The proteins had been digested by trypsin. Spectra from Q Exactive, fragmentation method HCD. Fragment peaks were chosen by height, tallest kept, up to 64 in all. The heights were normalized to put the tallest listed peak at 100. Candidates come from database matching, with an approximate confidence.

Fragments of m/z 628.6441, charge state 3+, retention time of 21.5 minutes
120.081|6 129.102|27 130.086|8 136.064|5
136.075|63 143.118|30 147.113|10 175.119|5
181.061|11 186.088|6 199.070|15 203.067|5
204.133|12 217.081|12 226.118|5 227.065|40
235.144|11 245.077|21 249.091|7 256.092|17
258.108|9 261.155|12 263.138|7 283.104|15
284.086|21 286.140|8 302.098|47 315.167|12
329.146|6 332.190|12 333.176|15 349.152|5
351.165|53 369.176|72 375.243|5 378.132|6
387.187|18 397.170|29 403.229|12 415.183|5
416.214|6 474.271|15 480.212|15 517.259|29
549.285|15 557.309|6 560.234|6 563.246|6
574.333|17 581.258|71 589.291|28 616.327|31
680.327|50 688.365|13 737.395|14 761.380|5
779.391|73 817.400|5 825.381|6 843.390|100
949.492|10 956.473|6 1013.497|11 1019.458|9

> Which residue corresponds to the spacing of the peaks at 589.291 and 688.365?
The spacing comes out at 99.074. That corresponds to valine (V), residue mass 99.068.

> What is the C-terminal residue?
K (lysine).

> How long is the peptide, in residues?
The peptide has 17 residues.

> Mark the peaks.
y1 +K 147.113
y2 +N 261.155
y3 +A 332.190
y4 +A 403.229
y5 +A 474.271
y6 +D 589.291
y7 +V 688.365
y8 +E 817.400
y10 +SD 1019.458
b3 +KFV 375.243
b5 +QA 574.333
b6 +Y 737.395
y1-H2O 129.102
y1-NH3 130.086
y3-NH3 315.167
y6-H2O²⁺ 286.140
b5-NH3 557.309
internal-DAA 258.108
internal-DAAA 329.146
internal-EVDA 415.183
imm F 120.081
imm Y 136.075

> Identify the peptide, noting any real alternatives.
KFVQAYQSDEVDAAANK
Match probability: 99%

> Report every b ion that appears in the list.
b3, b5 and b6.